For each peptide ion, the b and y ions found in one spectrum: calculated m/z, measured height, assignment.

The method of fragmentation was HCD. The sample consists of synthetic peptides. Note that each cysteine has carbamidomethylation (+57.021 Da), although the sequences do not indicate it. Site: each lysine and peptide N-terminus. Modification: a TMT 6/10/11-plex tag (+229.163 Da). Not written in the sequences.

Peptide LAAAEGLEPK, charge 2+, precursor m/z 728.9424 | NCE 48
<peak mz="343.25" i="749"/> b1|<peak mz="376.28" i="290"/> y1|<peak mz="414.29" i="759"/> b2|<peak mz="473.33" i="999"/> y2|<peak mz="485.33" i="609"/> b3|<peak mz="556.37" i="290"/> b4|<peak mz="602.37" i="80"/> y3|<peak mz="685.41" i="210"/> b5
<peak mz="742.43" i="380"/> b6|<peak mz="772.48" i="50"/> y5|<peak mz="855.51" i="90"/> b7|<peak mz="984.56" i="40"/> b8

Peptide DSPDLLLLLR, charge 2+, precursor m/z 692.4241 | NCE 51
<peak mz="175.12" i="380"/> y1|<peak mz="288.20" i="50"/> y2|<peak mz="345.20" i="260"/> b1|<peak mz="401.29" i="30"/> y3|<peak mz="432.23" i="160"/> b2|<peak mz="514.37" i="30"/> y4|<peak mz="627.46" i="20"/> y5|<peak mz="644.31" i="999"/> b4
<peak mz="740.54" i="90"/> y6|<peak mz="757.39" i="320"/> b5|<peak mz="855.57" i="10"/> y7|<peak mz="870.48" i="90"/> b6|<peak mz="952.62" i="10"/> y8|<peak mz="1039.65" i="30"/> y9

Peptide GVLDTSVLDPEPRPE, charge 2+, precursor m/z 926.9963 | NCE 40
<peak mz="245.11" i="280"/> y2|<peak mz="287.19" i="220"/> b1|<peak mz="386.26" i="260"/> b2|<peak mz="401.21" i="20"/> y3|<peak mz="498.27" i="979"/> y4|<peak mz="499.34" i="110"/> b3|<peak mz="614.37" i="440"/> b4|<peak mz="627.31" i="10"/> y5
<peak mz="715.42" i="100"/> b5|<peak mz="724.36" i="999"/> y6|<peak mz="802.45" i="200"/> b6|<peak mz="901.52" i="110"/> b7|<peak mz="1014.60" i="60"/> b8|<peak mz="1129.63" i="260"/> b9|<peak mz="1239.62" i="40"/> y11

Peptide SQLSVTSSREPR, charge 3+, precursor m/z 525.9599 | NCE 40
<peak mz="175.12" i="450"/> y1|<peak mz="272.17" i="999"/> y2|<peak mz="279.16" i="10"/> y4++|<peak mz="317.20" i="120"/> b1|<peak mz="322.68" i="30"/> y5++|<peak mz="366.19" i="30"/> y6++|<peak mz="401.21" i="80"/> y3|<peak mz="416.72" i="30"/> y7++
<peak mz="445.26" i="589"/> b2|<peak mz="466.25" i="30"/> y8++|<peak mz="509.77" i="50"/> y9++|<peak mz="558.34" i="390"/> b3|<peak mz="566.31" i="60"/> y10++|<peak mz="588.33" i="230"/> b9++|<peak mz="630.34" i="80"/> y11++|<peak mz="644.35" i="40"/> y5
<peak mz="645.38" i="579"/> b4|<peak mz="652.85" i="160"/> b10++|<peak mz="701.38" i="120"/> b11++|<peak mz="731.38" i="50"/> y6|<peak mz="744.45" i="130"/> b5|<peak mz="832.43" i="80"/> y7|<peak mz="845.49" i="50"/> b6|<peak mz="931.50" i="30"/> y8
<peak mz="932.53" i="20"/> b7|<peak mz="1018.53" i="70"/> y9|<peak mz="1019.56" i="50"/> b8|<peak mz="1131.61" i="20"/> y10

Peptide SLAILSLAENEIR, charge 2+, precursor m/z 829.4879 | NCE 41
<peak mz="175.12" i="539"/> y1|<peak mz="288.20" i="599"/> y2|<peak mz="317.20" i="639"/> b1|<peak mz="417.25" i="50"/> y3|<peak mz="430.29" i="539"/> b2|<peak mz="501.32" i="999"/> b3|<peak mz="531.29" i="290"/> y4|<peak mz="614.41" i="659"/> b4
<peak mz="660.33" i="50"/> y5|<peak mz="727.49" i="320"/> b5|<peak mz="731.37" i="100"/> y6|<peak mz="814.52" i="330"/> b6|<peak mz="844.45" i="80"/> y7|<peak mz="927.61" i="50"/> b7|<peak mz="931.48" i="210"/> y8|<peak mz="998.64" i="70"/> b8
<peak mz="1044.57" i="250"/> y9|<peak mz="1127.69" i="50"/> b9|<peak mz="1157.65" i="140"/> y10|<peak mz="1228.69" i="190"/> y11|<peak mz="1241.73" i="20"/> b10|<peak mz="1341.77" i="100"/> y12|<peak mz="1370.77" i="20"/> b11

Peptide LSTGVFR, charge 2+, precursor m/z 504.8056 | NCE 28
<peak mz="175.12" i="999"/> y1|<peak mz="322.19" i="50"/> y2|<peak mz="343.25" i="340"/> b1|<peak mz="430.29" i="100"/> b2|<peak mz="478.28" i="60"/> y4|<peak mz="531.33" i="80"/> b3|<peak mz="579.32" i="70"/> y5|<peak mz="588.36" i="320"/> b4
<peak mz="666.36" i="370"/> y6|<peak mz="687.42" i="839"/> b5|<peak mz="834.49" i="390"/> b6

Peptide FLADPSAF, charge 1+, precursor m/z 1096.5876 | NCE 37
<peak mz="166.09" i="20"/> y1|<peak mz="237.12" i="10"/> y2|<peak mz="377.24" i="949"/> b1|<peak mz="421.21" i="40"/> y4|<peak mz="490.32" i="609"/> b2|<peak mz="561.36" i="310"/> b3|<peak mz="676.39" i="999"/> b4|<peak mz="773.44" i="10"/> b5
<peak mz="860.47" i="30"/> b6|<peak mz="931.51" i="10"/> b7

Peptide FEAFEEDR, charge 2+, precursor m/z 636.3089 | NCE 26
<peak mz="175.12" i="999"/> y1|<peak mz="290.15" i="889"/> y2|<peak mz="377.24" i="180"/> b1|<peak mz="419.19" i="260"/> y3|<peak mz="506.28" i="240"/> b2|<peak mz="548.23" i="20"/> y4|<peak mz="577.32" i="150"/> b3|<peak mz="695.30" i="30"/> y5
<peak mz="724.39" i="230"/> b4|<peak mz="766.34" i="240"/> y6|<peak mz="853.43" i="470"/> b5|<peak mz="895.38" i="190"/> y7|<peak mz="982.47" i="819"/> b6|<peak mz="1097.50" i="929"/> b7

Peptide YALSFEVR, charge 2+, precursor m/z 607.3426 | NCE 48
<peak mz="175.12" i="999"/> y1|<peak mz="274.19" i="829"/> y2|<peak mz="393.23" i="410"/> b1|<peak mz="403.23" i="30"/> y3|<peak mz="464.27" i="440"/> b2|<peak mz="550.30" i="20"/> y4|<peak mz="577.35" i="260"/> b3|<peak mz="664.39" i="270"/> b4
<peak mz="750.41" i="20"/> y6|<peak mz="811.46" i="30"/> b5|<peak mz="821.45" i="40"/> y7|<peak mz="940.50" i="20"/> b6

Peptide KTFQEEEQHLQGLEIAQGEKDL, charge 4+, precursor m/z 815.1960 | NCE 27
<peak mz="132.10" i="20"/> y1|<peak mz="247.13" i="10"/> y2|<peak mz="294.22" i="10"/> b1++|<peak mz="418.28" i="30"/> b3++|<peak mz="459.76" i="60"/> y6++|<peak mz="482.31" i="30"/> b4++|<peak mz="495.28" i="50"/> y7++|<peak mz="539.29" i="270"/> b9+++
<peak mz="546.83" i="30"/> b5++|<peak mz="551.82" i="10"/> y8++|<peak mz="576.98" i="130"/> b10+++|<peak mz="587.43" i="10"/> b1|<peak mz="604.39" i="170"/> y3|<peak mz="611.35" i="60"/> b6++|<peak mz="619.67" i="360"/> b11+++|<peak mz="638.68" i="360"/> b12+++
<peak mz="675.87" i="160"/> b7++|<peak mz="676.37" i="380"/> b13+++|<peak mz="719.38" i="999"/> b14+++|<peak mz="733.43" i="130"/> y4|<peak mz="739.90" i="380"/> b8++|<peak mz="757.08" i="280"/> b15+++|<peak mz="765.42" i="20"/> y12++|<peak mz="780.76" i="240"/> b16+++
<peak mz="790.45" i="699"/> y5|<peak mz="808.43" i="260"/> b9++|<peak mz="823.44" i="130"/> b17+++|<peak mz="842.45" i="30"/> b18+++|<peak mz="864.97" i="100"/> b10++|<peak mz="918.51" i="310"/> y6|<peak mz="929.00" i="40"/> b11++|<peak mz="954.52" i="30"/> y15++
<peak mz="957.51" i="20"/> b12++|<peak mz="989.55" i="370"/> y7|<peak mz="1014.05" i="20"/> b13++|<peak mz="1078.57" i="80"/> b14++|<peak mz="1102.63" i="140"/> y8|<peak mz="1135.12" i="20"/> b15++|<peak mz="1170.63" i="20"/> b16++|<peak mz="1231.67" i="90"/> y9
<peak mz="1401.78" i="50"/> y11|<peak mz="1478.79" i="20"/> b8|<peak mz="1529.84" i="10"/> y12

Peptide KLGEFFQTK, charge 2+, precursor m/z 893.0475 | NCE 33
<peak mz="376.28" i="749"/> y1|<peak mz="477.32" i="619"/> y2|<peak mz="517.33" i="70"/> b5++|<peak mz="587.43" i="999"/> b1|<peak mz="590.86" i="60"/> b6++|<peak mz="605.38" i="400"/> y3|<peak mz="654.89" i="150"/> b7++|<peak mz="700.51" i="360"/> b2
<peak mz="705.41" i="110"/> b8++|<peak mz="752.45" i="230"/> y4|<peak mz="757.53" i="150"/> b3|<peak mz="886.58" i="509"/> b4|<peak mz="899.52" i="410"/> y5|<peak mz="1028.56" i="80"/> y6|<peak mz="1033.64" i="230"/> b5|<peak mz="1085.58" i="500"/> y7
<peak mz="1180.71" i="280"/> b6|<peak mz="1198.67" i="619"/> y8|<peak mz="1308.77" i="280"/> b7|<peak mz="1409.82" i="160"/> b8

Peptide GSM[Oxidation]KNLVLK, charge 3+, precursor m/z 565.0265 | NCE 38
<peak mz="287.19" i="70"/> b1|<peak mz="374.22" i="70"/> b2|<peak mz="376.28" i="999"/> y1|<peak mz="439.76" i="30"/> b4++|<peak mz="489.36" i="440"/> y2|<peak mz="496.78" i="110"/> b5++|<peak mz="553.33" i="140"/> b6++|<peak mz="586.91" i="120"/> y6++
<peak mz="588.43" i="250"/> y3|<peak mz="602.86" i="140"/> b7++|<peak mz="659.40" i="80"/> b8++|<peak mz="660.43" i="40"/> y7++|<peak mz="701.51" i="50"/> y4|<peak mz="815.56" i="90"/> y5

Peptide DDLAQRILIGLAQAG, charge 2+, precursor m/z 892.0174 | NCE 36
<peak mz="275.14" i="100"/> y3|<peak mz="345.20" i="290"/> b1|<peak mz="460.22" i="559"/> b2|<peak mz="521.30" i="100"/> b7++|<peak mz="573.31" i="140"/> b3|<peak mz="577.84" i="200"/> b8++|<peak mz="634.38" i="210"/> b9++|<peak mz="644.35" i="180"/> b4
<peak mz="662.89" i="539"/> b10++|<peak mz="719.43" i="699"/> b11++|<peak mz="719.92" i="260"/> y14++|<peak mz="754.95" i="589"/> b12++|<peak mz="772.40" i="80"/> b5|<peak mz="818.98" i="999"/> b13++|<peak mz="854.50" i="320"/> b14++|<peak mz="928.50" i="50"/> b6
<peak mz="1041.59" i="70"/> b7|<peak mz="1139.69" i="80"/> y11|<peak mz="1154.67" i="60"/> b8|<peak mz="1210.73" i="130"/> y12|<peak mz="1267.76" i="90"/> b9|<peak mz="1323.81" i="360"/> y13|<peak mz="1324.78" i="270"/> b10|<peak mz="1437.86" i="80"/> b11
<peak mz="1438.84" i="170"/> y14|<peak mz="1508.90" i="120"/> b12